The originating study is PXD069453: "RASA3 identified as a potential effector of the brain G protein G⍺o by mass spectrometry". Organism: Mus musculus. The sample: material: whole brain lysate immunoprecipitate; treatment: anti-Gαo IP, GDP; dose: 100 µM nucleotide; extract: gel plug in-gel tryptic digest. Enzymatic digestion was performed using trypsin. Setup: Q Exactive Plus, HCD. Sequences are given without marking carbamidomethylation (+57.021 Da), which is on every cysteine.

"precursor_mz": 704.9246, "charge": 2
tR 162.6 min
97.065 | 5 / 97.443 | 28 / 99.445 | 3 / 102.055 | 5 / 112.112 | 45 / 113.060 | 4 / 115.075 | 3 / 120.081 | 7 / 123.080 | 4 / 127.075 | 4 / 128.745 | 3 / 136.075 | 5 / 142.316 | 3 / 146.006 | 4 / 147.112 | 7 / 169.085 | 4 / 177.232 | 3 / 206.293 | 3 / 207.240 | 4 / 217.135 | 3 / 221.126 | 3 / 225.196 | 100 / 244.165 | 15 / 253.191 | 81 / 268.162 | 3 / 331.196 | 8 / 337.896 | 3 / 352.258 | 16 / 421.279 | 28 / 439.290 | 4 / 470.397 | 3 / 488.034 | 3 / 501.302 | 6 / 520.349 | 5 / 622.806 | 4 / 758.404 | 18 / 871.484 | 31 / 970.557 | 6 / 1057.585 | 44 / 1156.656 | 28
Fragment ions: imm. E = 102.055, a1 = 112.112, y1 = 147.112, a2 = 225.196, y2 = 244.165, b2 = 253.191, y3 = 331.196, b3 = 352.258, b4-18 = 421.279, b4 = 439.290, y5 = 501.302, b5-18 = 520.349, y7 = 758.404, y8 = 871.484, y9 = 970.557, y10 = 1057.585, y11 = 1156.656
Best candidate: [+26.0157]-LLVSVLEQGLSPK (prob. 85%)
Theoretical neutral mass: 1407.8337 Da | Error: +0.7 ppm | Bonds covered: 9 of 12 | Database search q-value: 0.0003 | Order taken from the database: L1-L2, E7-Q8, G9-L10